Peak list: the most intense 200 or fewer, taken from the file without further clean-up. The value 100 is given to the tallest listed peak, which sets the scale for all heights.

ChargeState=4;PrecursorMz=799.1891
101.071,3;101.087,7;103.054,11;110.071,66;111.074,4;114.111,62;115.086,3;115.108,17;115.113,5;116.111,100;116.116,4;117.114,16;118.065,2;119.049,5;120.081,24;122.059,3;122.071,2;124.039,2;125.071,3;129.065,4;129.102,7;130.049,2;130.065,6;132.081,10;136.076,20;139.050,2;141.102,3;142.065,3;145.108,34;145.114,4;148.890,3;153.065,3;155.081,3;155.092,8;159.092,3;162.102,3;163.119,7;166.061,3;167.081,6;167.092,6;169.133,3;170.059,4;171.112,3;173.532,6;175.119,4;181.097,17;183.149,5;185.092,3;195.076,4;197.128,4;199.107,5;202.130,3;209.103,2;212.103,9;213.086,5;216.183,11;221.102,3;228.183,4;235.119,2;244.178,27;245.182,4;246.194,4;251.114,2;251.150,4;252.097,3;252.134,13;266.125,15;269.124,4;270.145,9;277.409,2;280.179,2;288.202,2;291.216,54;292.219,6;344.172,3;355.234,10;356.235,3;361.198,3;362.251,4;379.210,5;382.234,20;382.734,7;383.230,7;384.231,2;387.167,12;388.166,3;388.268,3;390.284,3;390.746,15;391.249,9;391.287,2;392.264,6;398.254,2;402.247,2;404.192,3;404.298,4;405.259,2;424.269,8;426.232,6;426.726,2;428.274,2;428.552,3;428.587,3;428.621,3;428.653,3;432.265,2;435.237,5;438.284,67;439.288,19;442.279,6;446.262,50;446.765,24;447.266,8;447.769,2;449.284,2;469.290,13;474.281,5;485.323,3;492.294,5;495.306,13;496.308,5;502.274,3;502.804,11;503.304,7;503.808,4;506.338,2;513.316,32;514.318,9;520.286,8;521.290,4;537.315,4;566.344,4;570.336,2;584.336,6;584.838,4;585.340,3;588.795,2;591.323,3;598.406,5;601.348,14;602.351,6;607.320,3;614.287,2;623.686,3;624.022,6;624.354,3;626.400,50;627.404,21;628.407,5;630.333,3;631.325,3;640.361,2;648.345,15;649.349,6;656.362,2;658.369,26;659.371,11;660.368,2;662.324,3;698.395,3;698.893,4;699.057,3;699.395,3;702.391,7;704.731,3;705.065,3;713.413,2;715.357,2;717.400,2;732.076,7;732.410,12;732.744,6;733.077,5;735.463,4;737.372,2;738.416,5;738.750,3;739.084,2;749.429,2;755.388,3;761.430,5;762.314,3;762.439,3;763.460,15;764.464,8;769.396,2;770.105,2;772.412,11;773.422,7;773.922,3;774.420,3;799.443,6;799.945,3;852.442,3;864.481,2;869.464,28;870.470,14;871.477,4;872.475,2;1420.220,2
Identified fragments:
  101.071 imm Q
  110.071 imm H
  111.074 imm H iso1
  114.111 reporter
  115.108 reporter
  115.113 reporter
  116.111 reporter
  116.116 reporter
  117.114 reporter
  120.081 imm F
  136.076 imm Y
  145.108 intact tag
  171.112 int. PT-CO
  181.097 int. PT-H2O
  199.107 int. PT
  212.103 int. PN
  216.183 a1
  244.178 b1
  245.182 b1 iso1
  251.150 int. IH
  252.134 int. PTA-H2O
  266.125 int. HQ
  269.124 int. PNG
  270.145 int. PTA
  291.216 y1
  292.219 y1 iso1
  379.210 int. IHQ
  382.234 b6 2+
  382.734 b6 2+ iso1
  383.230 int. PTAI
  384.231 int. PTAI iso1
  424.269 b3-H2O
  426.726 y6-NH3 2+
  435.237 y6 2+
  438.284 y2
  439.288 y2 iso1
  442.279 b3
  446.262 b7 2+
  446.765 b7 2+ iso1
  447.266 b7 2+ iso2
  447.769 b7 2+ iso3
  474.281 int. SNK(itraq4)
  485.323 a4
  492.294 int. IHQL
  495.306 b4-H2O
  496.308 b4-H2O iso1
  502.804 b8 2+
  503.304 b8 2+ iso1
  503.808 b8 2+ iso2
  513.316 b4
  514.318 b4 iso1
  520.286 int. PTAIH
  521.290 int. PTAIH iso1
  584.336 b9 2+
  584.838 b9 2+ iso1
  585.340 b9 2+ iso2
  598.406 a5
  601.348 y3
  602.351 y3 iso1
  623.686 b14 3+
  624.022 b14 3+ iso1
  624.354 b14 3+ iso2
  626.400 b5
  627.404 b5 iso1
  628.407 b5 iso2
  640.361 y4-H2O
  648.345 int. PTAIHQ
  649.349 int. PTAIHQ iso1
  658.369 y4
  659.371 y4 iso1
  698.395 b11 2+
  698.893 b11 2+ iso1
  699.395 b11 2+ iso2
  735.463 a6
  755.388 y5-NH3
  763.460 b6
  764.464 b6 iso1
  772.412 y5
  773.422 y5 iso1
  774.420 y5 iso2
  852.442 y6-NH3
  869.464 y6
  870.470 y6 iso1
  871.477 y6 iso2
  872.475 y6 iso3
Top candidate: (itraq4)-VPTAIHQLYLDSNK(itraq4)IETIPNGYFK(itraq4) [0.99]
Modified residues: an iTRAQ 4-plex tag on the N-terminus, an iTRAQ 4-plex tag on K14 and an iTRAQ 4-plex tag on K24 | Molecular formula: C140[13C]9H233N34[15N]3O40 | From protein: Prolargin (PRELP, P51888)

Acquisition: Organism: Homo sapiens. Experimental condition: material: brain vessel tissue; groups in itraq mix: control and three intracranial aneurysm subgroups (pooled). Peptides were produced with trypsin as the protease. Fragmentation was carried out by HCD, with LTQ Orbitrap as the instrument.